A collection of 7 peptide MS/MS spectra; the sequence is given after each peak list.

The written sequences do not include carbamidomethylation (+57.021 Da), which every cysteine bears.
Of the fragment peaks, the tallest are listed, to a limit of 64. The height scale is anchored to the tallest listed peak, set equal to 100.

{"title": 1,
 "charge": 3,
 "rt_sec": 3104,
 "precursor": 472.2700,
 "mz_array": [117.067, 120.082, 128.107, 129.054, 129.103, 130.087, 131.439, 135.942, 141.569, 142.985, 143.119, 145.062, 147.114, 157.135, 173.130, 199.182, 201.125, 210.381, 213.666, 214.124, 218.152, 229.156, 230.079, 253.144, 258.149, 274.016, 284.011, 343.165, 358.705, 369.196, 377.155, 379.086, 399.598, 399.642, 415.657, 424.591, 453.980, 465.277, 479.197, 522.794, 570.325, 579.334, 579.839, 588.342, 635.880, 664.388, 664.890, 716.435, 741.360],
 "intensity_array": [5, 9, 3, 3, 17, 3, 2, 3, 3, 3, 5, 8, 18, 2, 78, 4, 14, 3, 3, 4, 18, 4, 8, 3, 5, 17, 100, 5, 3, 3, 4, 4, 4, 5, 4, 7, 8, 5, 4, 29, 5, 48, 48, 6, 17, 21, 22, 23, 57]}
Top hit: SGLLDNVKQELAK
Probability correct: 0.99
Modified residues: none | Theoretical neutral mass: 1413.7827 Da | Measured neutral mass: 1413.788 Da
Labelled peaks: 117.067 is a2, 129.103 is y1-H2O, 130.087 is y1-NH3, 145.062 is b2, 147.114 is y1, 201.125 is y2-NH3, 218.152 is y2, 258.149 is b3, 343.165 is int LDN, 465.277 is y8++, 522.794 is y9++, 570.325 is y5-H2O, 579.334 is y10++, 579.839 is y10++ 13C, 588.342 is y5, 635.880 is y11++, 664.388 is y12++, 664.890 is y12++ 13C, 716.435 is y6

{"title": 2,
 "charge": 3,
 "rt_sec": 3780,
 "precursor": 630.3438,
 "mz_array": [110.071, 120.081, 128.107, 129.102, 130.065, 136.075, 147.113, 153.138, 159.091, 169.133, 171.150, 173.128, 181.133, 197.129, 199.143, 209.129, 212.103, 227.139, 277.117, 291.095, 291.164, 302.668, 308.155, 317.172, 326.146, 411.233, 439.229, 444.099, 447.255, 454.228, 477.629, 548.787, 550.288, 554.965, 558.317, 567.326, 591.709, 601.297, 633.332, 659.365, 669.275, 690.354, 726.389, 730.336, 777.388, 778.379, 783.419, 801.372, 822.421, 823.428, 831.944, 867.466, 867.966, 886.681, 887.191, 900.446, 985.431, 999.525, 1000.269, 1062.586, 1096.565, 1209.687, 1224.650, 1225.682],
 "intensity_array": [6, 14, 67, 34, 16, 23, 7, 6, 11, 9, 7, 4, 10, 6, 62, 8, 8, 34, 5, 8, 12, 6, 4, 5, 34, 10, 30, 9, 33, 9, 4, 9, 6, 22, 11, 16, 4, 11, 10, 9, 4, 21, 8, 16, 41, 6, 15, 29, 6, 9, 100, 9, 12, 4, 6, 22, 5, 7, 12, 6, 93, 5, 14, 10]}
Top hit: [Acetyl]-LAPNNLKPVVAEFYGSK
Probability correct: 0.99
Modified residues: acetylation on the N-terminus | Theoretical neutral mass: 1888.0094 Da | Measured neutral mass: 1888.010 Da
Labelled peaks: 120.081 is immonium F, 128.107 is a1, 129.102 is y1-H2O, 136.075 is immonium Y, 147.113 is y1, 169.133 is int PV-CO, 197.129 is int PV, 199.143 is a2, 209.129 is b2-H2O, 212.103 is int PN, 227.139 is b2, 277.117 is int EF, 291.164 is y3, 326.146 is int PNN, 439.229 is int PNNL, 454.228 is y4, 548.787 is y10++, 554.965 is y15+++, 567.326 is int PNNLK, 601.297 is y5, 726.389 is y13++, 730.336 is y6, 783.419 is y14++, 801.372 is y7, 823.428 is y15-NH3++, 831.944 is y15++, 867.466 is y16++, 867.966 is y16++ 13C, 900.446 is y8, 999.525 is y9, 1096.565 is y10, 1224.650 is y11

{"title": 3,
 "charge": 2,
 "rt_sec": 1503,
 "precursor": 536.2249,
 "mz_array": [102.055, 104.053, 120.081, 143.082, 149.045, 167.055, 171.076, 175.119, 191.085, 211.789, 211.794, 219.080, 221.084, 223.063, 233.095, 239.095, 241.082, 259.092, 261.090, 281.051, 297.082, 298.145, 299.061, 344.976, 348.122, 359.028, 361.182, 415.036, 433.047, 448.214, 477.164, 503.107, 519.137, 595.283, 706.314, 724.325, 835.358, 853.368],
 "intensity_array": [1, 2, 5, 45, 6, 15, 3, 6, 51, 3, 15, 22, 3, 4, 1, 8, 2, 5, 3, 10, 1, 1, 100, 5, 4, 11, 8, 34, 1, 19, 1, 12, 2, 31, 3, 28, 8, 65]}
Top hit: SMEEFSGER
Probability correct: 0.99
Modified residues: none | Theoretical neutral mass: 1070.4339 Da | Measured neutral mass: 1070.435 Da
Labelled peaks: 102.055 is immonium E, 104.053 is immonium M, 120.081 is immonium F, 175.119 is y1, 191.085 is a2, 219.080 is b2, 233.095 is int ME-CO, 241.082 is int EE-H2O, 259.092 is int EE, 261.090 is int ME, 298.145 is y5++, 348.122 is b3, 361.182 is y3, 448.214 is y4, 477.164 is b4, 595.283 is y5, 706.314 is y6-H2O, 724.325 is y6, 835.358 is y7-H2O, 853.368 is y7

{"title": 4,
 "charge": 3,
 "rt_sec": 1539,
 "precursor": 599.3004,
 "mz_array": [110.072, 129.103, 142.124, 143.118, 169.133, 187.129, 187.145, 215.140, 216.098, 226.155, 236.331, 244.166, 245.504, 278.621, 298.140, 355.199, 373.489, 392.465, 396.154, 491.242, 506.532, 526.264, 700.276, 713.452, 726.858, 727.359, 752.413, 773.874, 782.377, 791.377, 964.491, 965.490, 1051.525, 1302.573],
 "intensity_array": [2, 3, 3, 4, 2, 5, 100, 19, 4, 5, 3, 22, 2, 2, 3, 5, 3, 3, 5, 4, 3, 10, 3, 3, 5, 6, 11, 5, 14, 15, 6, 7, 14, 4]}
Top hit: TIESQSVSPDHNKEPK
Probability correct: 0.90
Modified residues: none | Theoretical neutral mass: 1794.8748 Da | Measured neutral mass: 1794.879 Da
Labelled peaks: 110.072 is immonium H, 129.103 is y1-H2O, 187.145 is a2, 215.140 is b2, 216.098 is int SQ, 226.155 is y2-H2O, 244.166 is y2, 355.199 is y3-H2O, 526.264 is y9++, 726.858 is y13++, 727.359 is b7-H2O, 752.413 is y6, 782.377 is y14-H2O++, 791.377 is y14++, 964.491 is y8, 965.490 is y8 13C, 1051.525 is y9

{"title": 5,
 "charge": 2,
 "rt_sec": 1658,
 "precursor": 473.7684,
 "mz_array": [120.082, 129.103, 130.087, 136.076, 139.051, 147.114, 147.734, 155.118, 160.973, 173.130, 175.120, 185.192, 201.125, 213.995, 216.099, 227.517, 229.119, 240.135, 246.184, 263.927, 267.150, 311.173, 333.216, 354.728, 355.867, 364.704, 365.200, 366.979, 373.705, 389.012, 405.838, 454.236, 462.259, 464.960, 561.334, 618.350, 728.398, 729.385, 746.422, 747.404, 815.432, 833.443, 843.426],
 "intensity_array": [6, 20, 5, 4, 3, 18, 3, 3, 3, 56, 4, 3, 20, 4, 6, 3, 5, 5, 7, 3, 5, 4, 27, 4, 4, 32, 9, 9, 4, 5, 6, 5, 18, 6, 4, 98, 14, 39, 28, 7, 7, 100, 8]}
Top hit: LSQGVESVK
Probability correct: 0.99
Modified residues: none | Theoretical neutral mass: 945.5131 Da | Measured neutral mass: 945.522 Da
Labelled peaks: 129.103 is y1-H2O, 130.087 is y1-NH3, 147.114 is y1, 173.130 is a2, 201.125 is b2, 216.099 is int SQ, 229.119 is int VE, 246.184 is y2, 311.173 is b3-H2O, 333.216 is y3, 364.704 is y7-H2O++, 373.705 is y7++, 462.259 is y4, 561.334 is y5, 618.350 is y6, 728.398 is y7-H2O, 729.385 is y7-NH3, 815.432 is y8-H2O, 833.443 is y8

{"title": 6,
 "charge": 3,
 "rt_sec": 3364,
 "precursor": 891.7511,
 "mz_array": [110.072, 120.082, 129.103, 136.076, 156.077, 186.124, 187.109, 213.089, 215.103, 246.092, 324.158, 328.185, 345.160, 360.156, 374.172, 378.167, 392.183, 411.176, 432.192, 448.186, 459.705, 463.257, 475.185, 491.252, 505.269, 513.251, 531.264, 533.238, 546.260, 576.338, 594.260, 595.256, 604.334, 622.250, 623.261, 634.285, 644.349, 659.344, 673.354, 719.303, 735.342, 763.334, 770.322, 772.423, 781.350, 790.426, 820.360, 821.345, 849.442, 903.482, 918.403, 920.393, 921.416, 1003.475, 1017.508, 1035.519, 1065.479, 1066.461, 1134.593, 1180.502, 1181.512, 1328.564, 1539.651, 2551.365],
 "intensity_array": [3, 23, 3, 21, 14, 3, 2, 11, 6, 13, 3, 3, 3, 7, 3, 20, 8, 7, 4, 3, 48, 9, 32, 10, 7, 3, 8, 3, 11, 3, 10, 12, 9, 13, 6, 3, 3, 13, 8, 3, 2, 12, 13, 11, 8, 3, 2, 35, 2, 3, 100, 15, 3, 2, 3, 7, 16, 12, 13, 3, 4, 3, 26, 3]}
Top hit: VDYILSVMNVPDFDFPPEFYEH
Probability correct: 0.99
Modified residues: none | Theoretical neutral mass: 2672.2145 Da | Measured neutral mass: 2672.231 Da
Labelled peaks: 110.072 is immonium H, 120.082 is immonium F, 136.076 is immonium Y, 156.077 is y1, 187.109 is a2, 213.089 is int PD, 215.103 is b2, 246.092 is int MN, 324.158 is int PPE, 345.160 is int VMN, 360.156 is b3-H2O, 374.172 is int PEF, 378.167 is b3, 392.183 is int DYI, 411.176 is y6++, 432.192 is int SVMN, 448.186 is y3, 459.705 is y7++, 463.257 is a4, 475.185 is int PDFD, 491.252 is b4, 505.269 is int DYIL, 533.238 is y8++, 576.338 is a5, 595.256 is y4, 604.334 is b5, 622.250 is int PDFDF, 634.285 is int PPEFY, 673.354 is b6-H2O, 719.303 is int PDFDFP, 763.334 is int PPEFYE, 770.322 is y12++, 772.423 is b7-H2O, 790.426 is b7, 821.345 is y6, 903.482 is b8-H2O, 918.403 is y7, 1017.508 is b9-H2O, 1035.519 is b9, 1065.479 is y8, 1134.593 is b10, 1180.502 is y9, 1181.512 is y9 13C, 1539.651 is y12

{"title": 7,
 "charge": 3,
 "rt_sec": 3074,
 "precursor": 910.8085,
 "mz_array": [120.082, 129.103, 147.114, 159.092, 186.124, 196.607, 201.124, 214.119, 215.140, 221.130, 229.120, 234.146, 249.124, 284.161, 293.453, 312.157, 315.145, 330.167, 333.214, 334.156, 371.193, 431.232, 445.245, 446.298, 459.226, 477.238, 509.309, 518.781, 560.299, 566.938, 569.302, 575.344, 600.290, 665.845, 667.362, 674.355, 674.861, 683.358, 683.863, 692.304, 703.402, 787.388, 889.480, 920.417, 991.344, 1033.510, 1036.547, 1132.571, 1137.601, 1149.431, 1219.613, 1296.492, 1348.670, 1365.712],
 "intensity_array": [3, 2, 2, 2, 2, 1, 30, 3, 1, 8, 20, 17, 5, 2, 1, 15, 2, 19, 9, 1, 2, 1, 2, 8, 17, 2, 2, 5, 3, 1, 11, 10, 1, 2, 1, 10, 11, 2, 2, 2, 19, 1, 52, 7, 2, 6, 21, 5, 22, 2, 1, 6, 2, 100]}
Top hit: [Carbamyl]-CLQKHSKINGRDLTFWQELVSK
Probability correct: 0.90
Modified residues: carbamylation on the N-terminus | Theoretical neutral mass: 2729.4072 Da | Measured neutral mass: 2729.404 Da
Labelled peaks: 120.082 is immonium F, 129.103 is y1-H2O, 147.114 is y1, 159.092 is immonium W, 201.124 is int DL-CO, 215.140 is y4-NH3++, 221.130 is int TF-CO, 229.120 is int DL, 234.146 is y2, 249.124 is int TF, 312.157 is int DLT-H2O, 315.145 is int WQ, 330.167 is int DLT, 333.214 is y3, 334.156 is int FW, 371.193 is int QEL, 445.245 is y7++, 446.298 is y4, 477.238 is int DLTF, 518.781 is y8++, 560.299 is y9-H2O++, 569.302 is y9++, 575.344 is y5, 674.355 is b11-H2O++, 674.861 is b11-NH3++, 683.358 is b11++, 683.863 is b11++ 13C, 703.402 is y6, 889.480 is y7, 1036.547 is y8, 1137.601 is y9, 1365.712 is b11

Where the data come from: Sample origin: Homo sapiens. Precursor fragmentation: HCD.